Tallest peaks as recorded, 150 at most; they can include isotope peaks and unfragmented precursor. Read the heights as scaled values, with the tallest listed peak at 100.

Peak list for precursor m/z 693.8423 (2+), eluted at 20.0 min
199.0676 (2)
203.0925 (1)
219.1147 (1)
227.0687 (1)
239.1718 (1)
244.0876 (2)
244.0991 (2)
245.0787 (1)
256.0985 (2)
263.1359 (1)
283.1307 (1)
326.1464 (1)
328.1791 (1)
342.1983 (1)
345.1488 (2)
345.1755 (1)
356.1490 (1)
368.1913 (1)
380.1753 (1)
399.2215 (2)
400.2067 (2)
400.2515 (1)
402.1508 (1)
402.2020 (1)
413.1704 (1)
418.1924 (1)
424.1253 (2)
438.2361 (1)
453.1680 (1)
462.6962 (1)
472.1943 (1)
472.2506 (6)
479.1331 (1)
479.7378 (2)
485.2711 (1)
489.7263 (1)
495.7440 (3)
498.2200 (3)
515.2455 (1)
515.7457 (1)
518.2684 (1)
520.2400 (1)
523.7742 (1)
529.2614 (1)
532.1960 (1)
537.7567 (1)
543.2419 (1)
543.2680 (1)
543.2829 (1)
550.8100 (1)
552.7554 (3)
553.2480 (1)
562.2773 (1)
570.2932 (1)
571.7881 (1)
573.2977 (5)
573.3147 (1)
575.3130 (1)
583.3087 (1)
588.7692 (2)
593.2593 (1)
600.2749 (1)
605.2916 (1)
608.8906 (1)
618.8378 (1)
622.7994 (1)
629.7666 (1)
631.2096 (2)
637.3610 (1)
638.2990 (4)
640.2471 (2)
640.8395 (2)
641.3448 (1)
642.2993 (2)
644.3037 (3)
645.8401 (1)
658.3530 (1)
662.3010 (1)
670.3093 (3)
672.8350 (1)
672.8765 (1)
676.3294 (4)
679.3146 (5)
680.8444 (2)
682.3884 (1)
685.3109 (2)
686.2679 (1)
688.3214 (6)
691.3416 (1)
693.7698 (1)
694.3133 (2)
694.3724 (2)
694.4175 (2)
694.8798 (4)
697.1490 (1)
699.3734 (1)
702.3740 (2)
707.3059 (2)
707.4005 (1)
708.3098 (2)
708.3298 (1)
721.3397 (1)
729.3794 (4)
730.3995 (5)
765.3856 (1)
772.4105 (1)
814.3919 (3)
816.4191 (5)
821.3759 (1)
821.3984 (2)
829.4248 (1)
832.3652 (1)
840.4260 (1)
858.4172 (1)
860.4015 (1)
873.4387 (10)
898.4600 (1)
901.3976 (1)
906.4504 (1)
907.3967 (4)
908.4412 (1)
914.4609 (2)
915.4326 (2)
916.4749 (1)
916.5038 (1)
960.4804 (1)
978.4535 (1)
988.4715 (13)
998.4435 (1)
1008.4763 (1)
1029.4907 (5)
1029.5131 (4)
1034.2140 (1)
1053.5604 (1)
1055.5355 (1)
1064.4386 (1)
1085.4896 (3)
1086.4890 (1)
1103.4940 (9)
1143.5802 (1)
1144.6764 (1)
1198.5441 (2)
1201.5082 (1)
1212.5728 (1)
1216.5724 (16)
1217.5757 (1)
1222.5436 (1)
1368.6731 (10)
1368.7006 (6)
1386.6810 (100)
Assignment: GILDDGKDTPAER
Estimated probability: 0.99
Could also be: -
Chemical formula: C57H95N17O23; Precursor mass error: -6.2 ppm; Intensity explained: 47%; Cleavages seen: 9 of 12; From protein: Elongation factor G (fusA, P0A6N0); Protein positions: 297-309; Observed mass: 1385.670 Da; Stretches of unproven order: G1-I2, P10-E12
Assigned peaks: int. KDT = 345.1755; b4 = 399.2215; y4 = 472.2506; y10-H2O++ = 543.2419; y5 = 573.2977; y11-NH3++ = 600.2749; y6-H2O = 670.3093; y6 = 688.3214; b8 = 814.3919; y7 = 816.4191; y8 = 873.4387; b9 = 915.4326; y9 = 988.4715; y10-H2O = 1085.4896; y10-H2O isotope = 1086.4890; y10 = 1103.4940; b12 = 1212.5728; y11 = 1216.5724; y11 isotope = 1217.5757; prec = 1386.6810

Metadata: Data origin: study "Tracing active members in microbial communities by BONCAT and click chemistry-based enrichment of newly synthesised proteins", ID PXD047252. Organisms in this study: Saccharomyces cerevisiae and Escherichia coli str. K-12 substr. W3110. Digestion enzyme: trypsin. The instrument was Bruker Daltonics timsTOF series.